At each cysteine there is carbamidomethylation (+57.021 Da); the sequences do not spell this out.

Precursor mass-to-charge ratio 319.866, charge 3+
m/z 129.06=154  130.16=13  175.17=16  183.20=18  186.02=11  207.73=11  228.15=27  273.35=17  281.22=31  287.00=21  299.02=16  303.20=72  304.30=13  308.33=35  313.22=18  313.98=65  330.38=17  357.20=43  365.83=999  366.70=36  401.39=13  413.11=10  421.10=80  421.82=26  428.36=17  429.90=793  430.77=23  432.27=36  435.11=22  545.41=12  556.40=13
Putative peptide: VKANLEKR
Estimated probability: 99%
Next best: -
Calculated monoisotopic mass: 956.5767 Da
Matched intensity: 78%
Cleavages seen: 4 of 7
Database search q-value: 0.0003
Taxon: Bacillus subtilis
Measured neutral mass: 956.576 Da
Order not fixed by the main ion series: A3-L5, K7-R8
Peaks accounted for:
m/z 129.06=154[?]  130.16=13[?]  175.17=16[?]  183.20=18[?]  186.02=11[?]  207.73=11[?]  228.15=27[b2]  273.35=17[?]  281.22=31[b3-18]  287.00=21[?]  299.02=16[?]  303.20=72[y2]  304.30=13[?]  308.33=35[?]  313.22=18[?]  313.98=65[precursor-18(3+)]  330.38=17[?]  357.20=43[?]  365.83=999[y6(2+)]  366.70=36[?]  401.39=13[?]  413.11=10[?]  421.10=80[y7-18(2+) or y7-17(2+)]  421.82=26[?]  428.36=17[?]  429.90=793[y7(2+)]  430.77=23[?]  432.27=36[y3]  435.11=22[?]  545.41=12[?]  556.40=13[?]

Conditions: This one is from Bacillus subtilis subsp. subtilis str. 168. Experimental condition: strain: 168 trp+; material: cells (intracellular proteins); extract: Arg-C digest; method: LTQ Orbitrap Elite, CID. Which fragmentation method? CID. The fragment scans are low resolution (about ±0.5 m/z).